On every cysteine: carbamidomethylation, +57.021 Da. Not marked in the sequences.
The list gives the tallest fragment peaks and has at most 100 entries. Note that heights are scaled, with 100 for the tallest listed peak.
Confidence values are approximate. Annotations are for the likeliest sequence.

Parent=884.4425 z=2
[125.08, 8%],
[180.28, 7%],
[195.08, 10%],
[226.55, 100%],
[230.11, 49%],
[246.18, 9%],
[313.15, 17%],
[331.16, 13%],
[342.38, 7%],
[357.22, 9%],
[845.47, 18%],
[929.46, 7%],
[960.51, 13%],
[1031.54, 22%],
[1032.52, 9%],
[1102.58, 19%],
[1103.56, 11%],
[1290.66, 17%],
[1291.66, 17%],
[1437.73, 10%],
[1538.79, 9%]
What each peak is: [(246.18, "y2 +VK"), (845.47, "y8"), (960.51, "y9 +D"), (1031.54, "y10 +A"), (1102.58, "y11 +A"), (1290.66, "y13 +ST"), (1437.73, "y14 +F"), (1538.79, "y15 +T"), (230.11, "b2 +TQ"), (331.16, "b3 +T"), (357.22, "y3-H2O"), (313.15, "b3-H2O"), (1291.66, "y13 M+1")]
Best candidate: TQTFSTAADGQTAIEVK
Conf.: 0.99
PTMs: none | Formula: C75H122N20O29 | Calculated monoisotopic mass: 1766.8687 Da | Precursor error: +1.0 ppm | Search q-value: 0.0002

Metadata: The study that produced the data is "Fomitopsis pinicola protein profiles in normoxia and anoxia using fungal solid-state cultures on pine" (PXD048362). Sample from Fomitopsis pinicola. enzyme=trypsin. The instrument was Orbitrap Exploris 480.